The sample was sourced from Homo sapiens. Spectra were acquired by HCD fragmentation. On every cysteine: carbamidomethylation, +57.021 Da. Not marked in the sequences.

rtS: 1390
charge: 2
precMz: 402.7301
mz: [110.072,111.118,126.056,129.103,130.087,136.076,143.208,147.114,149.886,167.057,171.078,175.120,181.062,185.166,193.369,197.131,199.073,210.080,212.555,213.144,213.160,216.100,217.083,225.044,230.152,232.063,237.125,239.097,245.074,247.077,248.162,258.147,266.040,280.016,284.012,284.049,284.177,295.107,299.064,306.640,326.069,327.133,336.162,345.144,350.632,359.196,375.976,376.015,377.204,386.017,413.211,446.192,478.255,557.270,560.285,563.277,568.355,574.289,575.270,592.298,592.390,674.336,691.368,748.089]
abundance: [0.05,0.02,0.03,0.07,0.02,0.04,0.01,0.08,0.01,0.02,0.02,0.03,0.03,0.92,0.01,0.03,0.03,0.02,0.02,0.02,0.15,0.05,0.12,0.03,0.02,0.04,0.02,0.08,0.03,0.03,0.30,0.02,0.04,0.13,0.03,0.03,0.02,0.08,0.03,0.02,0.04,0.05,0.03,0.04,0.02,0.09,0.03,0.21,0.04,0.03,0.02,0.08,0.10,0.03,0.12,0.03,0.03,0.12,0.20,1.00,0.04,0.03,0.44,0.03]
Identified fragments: {"129.103": "y1-H2O", "130.087": "y1-NH3", "147.114": "y1", "185.166": "a2", "213.160": "b2", "216.100": "internal-NT", "230.152": "y2-H2O", "248.162": "y2", "327.133": "internal-NTE-H2O", "345.144": "internal-NTE", "359.196": "y3-H2O", "377.204": "y3", "446.192": "internal-NTET", "478.255": "y4", "574.289": "y5-H2O", "575.270": "y5-NH3", "592.298": "y5", "674.336": "y6-NH3", "691.368": "y6"}
Sequence: LVNTETK
How sure: high
PTMs: none
Calculated mass: 803.4389 Da
Share of listed intensity explained: 68%
Backbone bonds with an ion: 6 of 6
Organism: Homo sapiens
Order not shown by the fragments: none